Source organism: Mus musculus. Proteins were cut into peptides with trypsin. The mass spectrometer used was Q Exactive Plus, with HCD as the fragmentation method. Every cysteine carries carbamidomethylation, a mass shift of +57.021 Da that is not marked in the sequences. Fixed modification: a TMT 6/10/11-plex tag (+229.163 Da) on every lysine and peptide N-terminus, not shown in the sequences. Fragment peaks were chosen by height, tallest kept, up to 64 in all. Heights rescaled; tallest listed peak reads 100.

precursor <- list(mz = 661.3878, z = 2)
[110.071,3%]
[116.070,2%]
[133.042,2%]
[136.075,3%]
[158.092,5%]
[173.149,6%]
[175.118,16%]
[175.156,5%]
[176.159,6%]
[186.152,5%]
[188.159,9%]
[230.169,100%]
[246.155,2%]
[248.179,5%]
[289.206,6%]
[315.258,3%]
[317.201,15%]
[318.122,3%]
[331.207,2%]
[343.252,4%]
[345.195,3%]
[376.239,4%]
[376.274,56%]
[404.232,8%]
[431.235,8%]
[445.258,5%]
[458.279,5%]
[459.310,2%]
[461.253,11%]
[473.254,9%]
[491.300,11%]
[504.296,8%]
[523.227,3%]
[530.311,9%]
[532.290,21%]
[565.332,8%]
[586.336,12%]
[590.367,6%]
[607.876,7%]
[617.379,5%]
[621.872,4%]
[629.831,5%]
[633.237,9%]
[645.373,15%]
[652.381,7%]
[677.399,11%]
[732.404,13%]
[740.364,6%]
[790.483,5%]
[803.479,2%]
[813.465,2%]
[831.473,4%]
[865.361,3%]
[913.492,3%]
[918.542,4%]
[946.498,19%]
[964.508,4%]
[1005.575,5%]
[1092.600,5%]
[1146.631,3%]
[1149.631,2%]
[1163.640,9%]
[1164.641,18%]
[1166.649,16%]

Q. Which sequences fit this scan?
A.
- SSGALSVDK 0.99

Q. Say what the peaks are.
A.
230.169,cleaved tag
289.206,a1+
317.201,b1+
376.239,a2+
376.274,y1+
404.232,b2+
461.253,b3+
491.300,y2+
504.296,a4+
532.290,b4+
590.367,y3+
617.379,a5+
645.373,b5+
652.381,p-H2O++
677.399,y4+
732.404,b6+
790.483,y5+
803.479,a7+
813.465,b7-H2O+
831.473,b7+
918.542,y7+
946.498,b8+
1005.575,y8+

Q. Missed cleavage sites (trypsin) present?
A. No.

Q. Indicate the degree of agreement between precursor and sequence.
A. Since the calculated m/z is 661.3900, the error works out to -3.3 ppm.

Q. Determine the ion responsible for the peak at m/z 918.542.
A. m/z 918.542, ion y7+, the last 7 residues (GALSVDK), charge 1+.

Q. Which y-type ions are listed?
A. y1, y2, y3, y4, y5, y7 and y8.